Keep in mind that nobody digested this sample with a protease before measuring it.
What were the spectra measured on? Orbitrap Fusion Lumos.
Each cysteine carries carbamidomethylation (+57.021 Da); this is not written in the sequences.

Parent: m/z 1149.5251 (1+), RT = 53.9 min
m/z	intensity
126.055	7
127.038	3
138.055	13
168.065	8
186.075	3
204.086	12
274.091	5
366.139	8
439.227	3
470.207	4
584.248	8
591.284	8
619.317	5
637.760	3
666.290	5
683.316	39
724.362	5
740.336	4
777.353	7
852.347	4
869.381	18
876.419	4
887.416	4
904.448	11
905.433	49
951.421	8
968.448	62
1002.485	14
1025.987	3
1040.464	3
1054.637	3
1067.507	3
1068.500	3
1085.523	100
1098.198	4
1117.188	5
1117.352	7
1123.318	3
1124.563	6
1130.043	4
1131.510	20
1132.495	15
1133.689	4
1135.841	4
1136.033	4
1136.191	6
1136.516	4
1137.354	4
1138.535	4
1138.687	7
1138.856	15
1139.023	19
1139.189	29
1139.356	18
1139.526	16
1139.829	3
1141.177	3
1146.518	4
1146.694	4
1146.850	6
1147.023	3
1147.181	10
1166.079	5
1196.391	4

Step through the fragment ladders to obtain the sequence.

Precursor m/z 1149.5251, charge 1+, neutral mass 1148.518 Da.

b series, read from the N-terminus, beginning at a proton (1.007):
b? 470.207: +469.200 = a stretch of undetermined residues
b? 584.248: +114.041 = N
b? 683.316: +99.068 = V
b? 740.336: +57.020 = G
b? 869.381: +129.045 = E
b? 968.448: +99.067 = V
What remains between the final b ion and the whole peptide (MH+, less water)? 163.07 = Y

These steps get as far as (469.200 Da)NVGEVY, leaving the gaps open.

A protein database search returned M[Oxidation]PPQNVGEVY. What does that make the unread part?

469.200: M[Oxidation]PPQ, 469.200 by calculation
The peptide's calculated mass is 1148.517 Da.

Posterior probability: 99%
Identified fragments: 439.23: internal PQNV | 470.21: b4 | 584.25: b5 | 619.32: b6-CH4SO | 666.29: b6-NH3 | 683.32: b6 | 740.34: b7 | 852.35: b8-NH3 | 869.38: b8 | 887.42: y8-H2O | 904.45: b9-CH4SO | 905.43: y8 | 951.42: b9-NH3 | 968.45: b9 | 1002.49: y9 | 1085.52: precursor-CH4SO | 1131.51: precursor-H2O | 1132.50: precursor-NH3